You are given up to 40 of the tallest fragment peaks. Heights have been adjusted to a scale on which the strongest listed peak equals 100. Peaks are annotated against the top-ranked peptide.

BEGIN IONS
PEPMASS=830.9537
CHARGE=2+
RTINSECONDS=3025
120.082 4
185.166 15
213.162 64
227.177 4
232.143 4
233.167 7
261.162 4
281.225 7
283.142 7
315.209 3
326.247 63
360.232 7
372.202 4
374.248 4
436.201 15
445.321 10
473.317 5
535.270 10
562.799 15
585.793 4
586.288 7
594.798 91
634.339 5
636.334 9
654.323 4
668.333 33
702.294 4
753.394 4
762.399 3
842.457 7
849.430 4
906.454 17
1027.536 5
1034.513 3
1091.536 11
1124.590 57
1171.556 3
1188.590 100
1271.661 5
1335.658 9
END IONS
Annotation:
| m/z | ion |
|---|---|
| 232.14 | y2+ |
| 436.20 | y4+ |
| 535.27 | y5+ |
| 634.34 | y6+ |
| 762.40 | y7+ |
| 849.43 | y8+ |
| 906.45 | y9+ |
| 1034.51 | y10+ |
| 1091.54 | y11+ |
| 1188.59 | y12+ |
| 594.80 | y12++ |
| 1335.66 | y13+ |
| 668.33 | y13++ |
| 213.16 | b2+ |
| 326.25 | b3+ |
| 473.32 | b4+ |
| 372.20 | y4-CH4SO+ |
| 842.46 | y9-CH4SO+ |
| 1027.54 | y11-CH4SO+ |
| 1124.59 | y12-CH4SO+ |
| 1171.56 | y12-NH3+ |
| 562.80 | y12-CH4SO++ |
| 585.79 | y12-H2O++ |
| 586.29 | y12-NH3++ |
| 1271.66 | y13-CH4SO+ |
| 636.33 | y13-CH4SO++ |
| 185.17 | a2+ |
| 445.32 | a4+ |
| 227.18 | LL internal |
| 233.17 | LF-CO internal |
| 261.16 | LF internal |
| 283.14 | PGQ internal |
| 374.25 | LLF internal |
| 120.08 | imm. F |
Best hit: VLLFPGQGSQVVGM[Oxidation]GR
Confidence in the match: 0.99
Competing matches: none in contention
Molecular formula: C73H121N21O21S; Mass error: +9.7 ppm; Backbone bonds with an ion: 12 of 15; Measured neutral mass: 1659.893 Da

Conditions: Species: Homo sapiens. Fragment ions were generated by HCD.